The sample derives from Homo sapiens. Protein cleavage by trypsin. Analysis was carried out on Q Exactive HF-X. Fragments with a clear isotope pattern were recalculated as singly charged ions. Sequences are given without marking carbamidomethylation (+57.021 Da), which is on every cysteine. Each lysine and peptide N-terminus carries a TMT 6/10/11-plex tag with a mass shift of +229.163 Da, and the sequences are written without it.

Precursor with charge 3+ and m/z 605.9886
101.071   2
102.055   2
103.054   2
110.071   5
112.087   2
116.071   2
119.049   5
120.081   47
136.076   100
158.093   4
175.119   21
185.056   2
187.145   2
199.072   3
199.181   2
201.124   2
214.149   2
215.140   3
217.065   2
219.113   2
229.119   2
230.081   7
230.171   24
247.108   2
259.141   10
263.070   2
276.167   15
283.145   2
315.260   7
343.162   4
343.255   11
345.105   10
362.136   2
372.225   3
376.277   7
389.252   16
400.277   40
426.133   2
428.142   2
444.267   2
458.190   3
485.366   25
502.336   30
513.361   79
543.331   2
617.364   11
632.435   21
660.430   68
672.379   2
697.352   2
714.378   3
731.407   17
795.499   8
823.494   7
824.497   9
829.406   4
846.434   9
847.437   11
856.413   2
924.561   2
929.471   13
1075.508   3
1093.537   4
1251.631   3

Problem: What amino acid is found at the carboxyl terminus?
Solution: R = arginine.

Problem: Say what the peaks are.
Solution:
- 136.076: Imm-Y
- 513.361: b3
- 660.430: b4
- 120.081: Imm-F
- 400.277: b2
- 502.336: y4
- 485.366: a3
- 230.171: intact tag
- 175.119: y1
- 632.435: a4
- 731.407: y6
- 389.252: y3
- 276.167: y2
- 929.471: y8-64
- 343.255: b1
- 617.364: y5
- 345.105: internal DND
- 259.141: y2-17
- 846.434: y7
- 795.499: a5
- 823.494: b5
- 315.260: a1
- 829.406: y7-17
- 158.093: y1-17
- 343.162: internal NDL
- 714.378: y6-17
- 215.140: internal IT
- 372.225: y3-17
- 458.190: internal DNDL
- 263.070: internal M(ox)D
- 201.124: internal DL-28
- 112.087: Imm-R-17
- 229.119: internal DL
- 187.145: internal IT-28
- 426.133: internal YM(ox)D

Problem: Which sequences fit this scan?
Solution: IGLFYM(ox)DNDLITR
Est. probability: 99%
Close rivals: none in contention

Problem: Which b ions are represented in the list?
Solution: b1, b2, b3, b4 and b5.

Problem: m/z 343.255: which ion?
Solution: It is b1 at m/z 343.255: the first residue (I), charge 1+.

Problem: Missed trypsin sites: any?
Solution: None were missed.